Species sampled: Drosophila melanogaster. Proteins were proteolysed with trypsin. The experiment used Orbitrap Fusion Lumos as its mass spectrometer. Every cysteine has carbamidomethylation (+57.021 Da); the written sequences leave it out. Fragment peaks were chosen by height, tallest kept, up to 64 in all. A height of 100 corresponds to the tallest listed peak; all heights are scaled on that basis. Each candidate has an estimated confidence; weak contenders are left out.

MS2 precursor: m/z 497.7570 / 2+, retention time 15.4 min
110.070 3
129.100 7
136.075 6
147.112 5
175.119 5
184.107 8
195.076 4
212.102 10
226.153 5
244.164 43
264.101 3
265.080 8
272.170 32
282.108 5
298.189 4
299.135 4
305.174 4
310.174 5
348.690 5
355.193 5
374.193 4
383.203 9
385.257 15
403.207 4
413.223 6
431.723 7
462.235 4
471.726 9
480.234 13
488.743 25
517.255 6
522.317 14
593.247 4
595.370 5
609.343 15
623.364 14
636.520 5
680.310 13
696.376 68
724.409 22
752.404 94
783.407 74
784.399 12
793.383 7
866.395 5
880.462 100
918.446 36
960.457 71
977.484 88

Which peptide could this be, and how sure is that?
1. NPSSSHIPR, 99%

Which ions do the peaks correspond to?
ion	m/z
immonium H	110.070
y(1)	175.119
a(2)	184.107
b(2)-17	195.076
b(2)	212.102
y(2)	272.170
b(3)-17	282.108
b(3)	299.135
y(5)^2	305.174
y(6)^2	348.690
y(7)-18^2	383.203
y(3)	385.257
y(8)-18^2	431.723
parent-18^2	488.743
y(4)	522.317
y(5)	609.343
y(6)	696.376
y(7)	783.407
y(8)	880.462

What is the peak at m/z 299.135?
The signal at m/z 299.135 corresponds to b(3), namely the first 3 residues (NPS), charge 1+.

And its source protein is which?
LD08056p (sip2, Q7KTL5), residues 622 to 630; it is shared, with other genes numbering 2.

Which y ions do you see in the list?
y1, y2, y3, y4, y5, y6, y7 and y8.